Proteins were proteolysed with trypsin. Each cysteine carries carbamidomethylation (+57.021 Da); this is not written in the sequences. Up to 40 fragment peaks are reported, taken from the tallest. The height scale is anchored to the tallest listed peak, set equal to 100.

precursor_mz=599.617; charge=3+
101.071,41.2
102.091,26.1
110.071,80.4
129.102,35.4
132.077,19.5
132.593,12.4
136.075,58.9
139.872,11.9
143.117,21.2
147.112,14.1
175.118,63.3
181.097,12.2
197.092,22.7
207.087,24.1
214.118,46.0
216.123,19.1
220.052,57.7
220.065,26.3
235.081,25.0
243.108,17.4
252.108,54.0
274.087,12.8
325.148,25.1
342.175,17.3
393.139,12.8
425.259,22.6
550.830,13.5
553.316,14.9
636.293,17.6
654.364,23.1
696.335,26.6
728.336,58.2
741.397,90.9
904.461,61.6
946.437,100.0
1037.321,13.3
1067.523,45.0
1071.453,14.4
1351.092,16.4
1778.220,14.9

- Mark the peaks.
  - y_1 +R, 175.118
- y_3 +HL, 425.259
- y_4 +Q, 553.316
- y_5 +T, 654.364
- y_6 +S, 741.397
- y_7 +Y, 904.461
- y_8 +Y, 1067.523
- y_10++ +GM[+15.9949], 636.293
- y_12++ +PS, 728.336
- b_2 +VN, 214.118
- b_3 +Q, 342.175
- y_12-CH4SO++, 696.335
- b_2-NH3, 197.092
- b_3-NH3, 325.148
- internal NQ, 243.108
- immonium Q, 101.071
- immonium H, 110.071
- immonium Y, 136.075

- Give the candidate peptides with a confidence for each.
  VNQPSGM[+15.9949]YYSTQHLR (almost certain)